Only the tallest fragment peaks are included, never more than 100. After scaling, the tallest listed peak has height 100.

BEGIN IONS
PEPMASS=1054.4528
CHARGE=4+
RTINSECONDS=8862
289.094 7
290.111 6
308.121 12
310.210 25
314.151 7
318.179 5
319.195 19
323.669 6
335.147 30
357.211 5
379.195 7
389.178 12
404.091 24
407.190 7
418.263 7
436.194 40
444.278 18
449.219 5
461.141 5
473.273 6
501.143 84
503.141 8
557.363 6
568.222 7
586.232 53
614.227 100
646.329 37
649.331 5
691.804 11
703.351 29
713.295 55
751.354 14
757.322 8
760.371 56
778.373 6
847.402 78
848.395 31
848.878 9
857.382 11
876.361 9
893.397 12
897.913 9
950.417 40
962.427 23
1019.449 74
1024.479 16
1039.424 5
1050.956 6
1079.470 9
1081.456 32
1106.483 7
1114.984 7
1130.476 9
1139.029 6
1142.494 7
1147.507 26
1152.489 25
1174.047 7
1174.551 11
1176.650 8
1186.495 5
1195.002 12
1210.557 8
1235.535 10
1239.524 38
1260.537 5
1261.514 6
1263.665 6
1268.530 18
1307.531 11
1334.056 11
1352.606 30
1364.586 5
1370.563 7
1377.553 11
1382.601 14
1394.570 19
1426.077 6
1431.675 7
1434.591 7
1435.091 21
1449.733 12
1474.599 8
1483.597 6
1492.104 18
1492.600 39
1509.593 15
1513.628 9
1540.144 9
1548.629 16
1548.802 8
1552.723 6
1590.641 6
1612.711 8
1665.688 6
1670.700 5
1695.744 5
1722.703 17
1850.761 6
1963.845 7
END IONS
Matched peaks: int. C(cam)Q (289.094) | int. YGS-18 (290.111) | int. YGS (308.121) | int. PIV (310.210) | y5^2 (323.669) | y2 (335.147) | int. GSVL (357.211) | b3 (404.091) | int. VYGS (407.190) | y3 (436.194) | int. C(cam)QGD (461.141) | int. PIVY (473.273) | b4 (501.143) | a5 (586.232) | b5 (614.227) | y5 (646.329) | y6 (703.351) | b6 (713.295) | y7 (760.371) | y8 (847.402) | b7 (876.361) | y9 (962.427) | y10 (1019.449) | y20^2 (1050.956) | y21^2 (1079.470) | y22^2 (1114.984) | y11-17 (1130.476) | y11 (1147.507) | y23-17^2 (1186.495) | y23^2 (1195.002) | y24^2 (1268.530) | y12 (1307.531) | y25^2 (1334.056) | y13 (1394.570) | y27-17^2 (1426.077) | y27^2 (1434.591) | y27^2 M+1 (1435.091) | y28-17^2 (1483.597) | y28^2 (1492.104) | y28^2 M+1 (1492.600) | y14 (1509.593) | y15-18 (1590.641) | y16 (1665.688) | y17 (1722.703) | y18 (1850.761) | y19 (1963.845)
Rank 1: C(pyrocam)MEPIVYGSVLDNSMFC(cam)AGHLQGGVDSC(cam)QGDSGGPLTC(cam)R
How sure: likely, 70%
Measured neutral mass: 4213.782 Da

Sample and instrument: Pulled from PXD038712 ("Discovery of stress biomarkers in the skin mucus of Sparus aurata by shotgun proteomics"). The sample was obtained from Sparus aurata. Recorded for this sample: material: skin mucus; treatment: hypoxia. Digested with trypsin. The mass spectrometer used for acquisition was Q Exactive.